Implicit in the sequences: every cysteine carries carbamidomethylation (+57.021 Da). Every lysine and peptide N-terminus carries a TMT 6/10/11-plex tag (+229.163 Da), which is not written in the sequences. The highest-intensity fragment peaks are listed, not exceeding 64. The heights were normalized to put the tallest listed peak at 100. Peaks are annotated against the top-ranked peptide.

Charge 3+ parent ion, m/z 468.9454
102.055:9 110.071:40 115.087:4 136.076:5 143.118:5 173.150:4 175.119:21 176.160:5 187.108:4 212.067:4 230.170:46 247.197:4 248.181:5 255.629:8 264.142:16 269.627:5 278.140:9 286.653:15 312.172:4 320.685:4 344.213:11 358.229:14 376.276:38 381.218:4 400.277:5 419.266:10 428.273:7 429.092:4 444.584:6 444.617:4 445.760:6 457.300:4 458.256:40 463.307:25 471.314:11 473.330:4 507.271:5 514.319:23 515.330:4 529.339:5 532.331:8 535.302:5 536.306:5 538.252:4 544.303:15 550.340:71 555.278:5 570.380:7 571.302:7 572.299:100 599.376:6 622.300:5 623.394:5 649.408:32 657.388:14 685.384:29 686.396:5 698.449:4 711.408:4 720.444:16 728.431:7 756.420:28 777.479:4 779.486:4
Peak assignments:
internal-VS	187.108
cleaved tag	230.170
b1	344.213
y1	376.276
b2	458.256
y2	463.307
y3-H2O	532.331
a3	544.303
y3	550.340
b3-NH3	555.278
b3	572.299
y4	649.408
a4	657.388
b4	685.384
y5	720.444
a5	728.431
b5	756.420
Putative IDs:
1. NNNLAVSSK (99%)
Elemental formula: C54[13C]8H107N15[15N]2O19
Calculated mass: 1403.8138 Da
Mass error: +0.4 ppm
Matched intensity: 59%
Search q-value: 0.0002
Species: Rattus norvegicus
Neutral mass: 1403.814 Da

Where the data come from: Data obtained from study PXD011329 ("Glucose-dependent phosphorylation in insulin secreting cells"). Material from Rattus norvegicus was analysed. enzyme=trypsin. Instrument = LTQ Orbitrap Elite.